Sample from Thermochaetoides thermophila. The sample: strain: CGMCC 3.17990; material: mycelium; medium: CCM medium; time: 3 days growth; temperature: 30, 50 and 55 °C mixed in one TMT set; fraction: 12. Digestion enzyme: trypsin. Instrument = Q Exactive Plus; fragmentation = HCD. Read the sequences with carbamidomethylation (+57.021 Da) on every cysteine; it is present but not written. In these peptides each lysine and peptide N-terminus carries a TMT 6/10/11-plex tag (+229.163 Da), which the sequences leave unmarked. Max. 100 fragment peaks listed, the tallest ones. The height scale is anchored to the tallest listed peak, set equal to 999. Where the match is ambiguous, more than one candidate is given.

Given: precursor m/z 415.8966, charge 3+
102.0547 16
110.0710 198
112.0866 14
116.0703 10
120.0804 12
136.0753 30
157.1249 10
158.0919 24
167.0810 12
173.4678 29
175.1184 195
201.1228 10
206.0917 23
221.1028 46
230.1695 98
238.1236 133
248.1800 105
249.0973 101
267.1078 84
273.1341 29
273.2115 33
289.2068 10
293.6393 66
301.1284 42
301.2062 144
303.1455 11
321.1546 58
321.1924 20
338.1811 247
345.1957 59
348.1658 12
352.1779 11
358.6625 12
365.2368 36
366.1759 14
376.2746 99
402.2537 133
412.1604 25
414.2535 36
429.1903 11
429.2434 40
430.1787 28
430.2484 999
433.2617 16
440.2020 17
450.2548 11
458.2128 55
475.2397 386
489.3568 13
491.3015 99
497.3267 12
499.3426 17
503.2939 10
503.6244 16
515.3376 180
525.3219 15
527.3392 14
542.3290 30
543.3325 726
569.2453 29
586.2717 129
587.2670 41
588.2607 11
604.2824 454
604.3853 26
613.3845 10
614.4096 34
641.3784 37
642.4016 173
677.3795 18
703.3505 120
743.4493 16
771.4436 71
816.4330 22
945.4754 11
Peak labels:
| m/z | ion |
|---|---|
| 102.0547 | imm. E |
| 110.0710 | imm. H |
| 112.0866 | imm. R-NH3 |
| 136.0753 | imm. Y |
| 158.0919 | y1-NH3+ |
| 175.1184 | y1+ |
| 230.1695 | cleaved tag |
| 238.1236 | y3++ |
| 249.0973 | int(EH-H2O) |
| 267.1078 | int(EH) |
| 273.1341 | int(HY-CO) |
| 273.2115 | a1+ |
| 293.6393 | y4-H2O++ |
| 301.1284 | int(HY) |
| 301.2062 | b1+ |
| 321.1546 | y2-NH3+ |
| 338.1811 | y2+ |
| 348.1658 | int(VEH-H2O) |
| 352.1779 | y5++ |
| 366.1759 | int(VEH) |
| 402.2537 | a2+ |
| 430.2484 | b2+ |
| 458.2128 | y3-NH3+ |
| 475.2397 | y3+ |
| 515.3376 | a3+ |
| 525.3219 | b3-H2O+ |
| 543.3325 | b3+ |
| 586.2717 | y4-H2O+ |
| 604.2824 | y4+ |
| 614.4096 | a4+ |
| 642.4016 | b4+ |
| 703.3505 | y5+ |
| 743.4493 | a5+ |
| 771.4436 | b5+ |
| 816.4330 | y6+ |
| 945.4754 | y7+ |
Suggested sequence: AELVEHYR
Estimated probability: 99%
Other candidates: none
PTMs: only the fixed ones | Elemental formula: C53[13C]4H89N14[15N]O16 | Calculated monoisotopic mass: 1244.6716 Da | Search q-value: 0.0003 | Source protein: Serine/threonine-protein phosphatase 2A activator (CTHT_0042360, G0SAI0) | Position in protein: 308-315 | Precursor neutral mass: 1244.668 Da | Order not shown by the fragments: none